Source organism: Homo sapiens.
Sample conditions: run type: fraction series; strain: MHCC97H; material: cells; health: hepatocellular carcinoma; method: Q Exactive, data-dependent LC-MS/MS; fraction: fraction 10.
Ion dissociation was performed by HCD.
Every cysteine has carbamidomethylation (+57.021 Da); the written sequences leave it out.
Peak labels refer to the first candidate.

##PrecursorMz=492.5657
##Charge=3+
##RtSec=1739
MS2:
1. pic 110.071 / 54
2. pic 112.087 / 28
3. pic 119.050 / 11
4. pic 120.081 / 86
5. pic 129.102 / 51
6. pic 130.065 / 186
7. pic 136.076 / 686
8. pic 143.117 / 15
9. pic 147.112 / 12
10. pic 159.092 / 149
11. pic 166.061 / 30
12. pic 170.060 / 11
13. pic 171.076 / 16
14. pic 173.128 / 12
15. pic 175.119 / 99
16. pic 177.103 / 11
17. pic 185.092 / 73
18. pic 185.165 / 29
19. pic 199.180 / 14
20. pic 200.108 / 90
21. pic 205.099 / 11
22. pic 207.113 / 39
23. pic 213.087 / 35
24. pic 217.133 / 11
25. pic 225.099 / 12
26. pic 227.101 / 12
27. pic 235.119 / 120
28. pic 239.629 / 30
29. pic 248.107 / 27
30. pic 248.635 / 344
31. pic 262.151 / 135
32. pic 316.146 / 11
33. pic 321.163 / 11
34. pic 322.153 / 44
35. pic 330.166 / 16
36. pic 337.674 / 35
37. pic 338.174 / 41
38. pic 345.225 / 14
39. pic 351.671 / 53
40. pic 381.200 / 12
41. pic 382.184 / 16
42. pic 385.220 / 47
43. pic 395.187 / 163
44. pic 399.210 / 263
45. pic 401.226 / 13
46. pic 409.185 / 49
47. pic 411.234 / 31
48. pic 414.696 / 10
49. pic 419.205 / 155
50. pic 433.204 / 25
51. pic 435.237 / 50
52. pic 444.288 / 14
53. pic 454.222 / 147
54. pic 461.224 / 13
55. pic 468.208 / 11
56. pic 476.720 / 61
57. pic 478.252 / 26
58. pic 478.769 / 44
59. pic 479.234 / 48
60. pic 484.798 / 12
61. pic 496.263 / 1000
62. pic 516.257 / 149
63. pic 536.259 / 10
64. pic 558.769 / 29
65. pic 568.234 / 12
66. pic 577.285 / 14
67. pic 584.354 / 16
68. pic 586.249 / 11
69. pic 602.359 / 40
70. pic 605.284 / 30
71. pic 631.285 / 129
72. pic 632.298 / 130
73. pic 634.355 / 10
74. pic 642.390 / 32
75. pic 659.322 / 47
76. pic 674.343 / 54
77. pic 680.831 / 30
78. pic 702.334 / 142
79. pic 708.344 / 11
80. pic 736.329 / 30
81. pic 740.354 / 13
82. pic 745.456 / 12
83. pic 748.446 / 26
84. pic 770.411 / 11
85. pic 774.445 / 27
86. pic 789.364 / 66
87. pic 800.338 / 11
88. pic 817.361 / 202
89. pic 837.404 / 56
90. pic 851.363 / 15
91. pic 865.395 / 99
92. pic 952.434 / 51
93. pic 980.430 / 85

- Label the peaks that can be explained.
  y1 +R	175.119
y2 +S	262.151
y3 +H	399.210
y3 2+	200.108
y4 +P	496.263
y4 2+	248.635
y5 +Y	659.322
y5 2+	330.166
y8 2+ +RDW	558.769
y9 2+ +F	632.298
y10 2+ +P	680.831
y10 3+	454.222
b2 +DP	213.087
b4 +FR	516.257
b5 +D	631.285
b5 2+	316.146
b6 +W	817.361
b6 2+	409.185
b7 +Y	980.430
y3-H2O	381.200
y3-NH3	382.184
y4-H2O	478.252
y4-NH3	479.234
y4-H2O 2+	239.629
y5-H2O 2+	321.163
y6-NH3 2+	414.696
b6-NH3	800.338
a2	185.092
a6	789.364
a7	952.434
int HS	225.099
int PH	235.119
int PHS	322.153
int FRD	419.205
int FRDW	605.284
int PFRDW	702.334
int PFRDWY	865.395
immonium H	110.071
immonium R-NH3	112.087
immonium F	120.081
immonium Y	136.076
immonium W	159.092

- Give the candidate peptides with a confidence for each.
  DPFRDWYPHSR 99%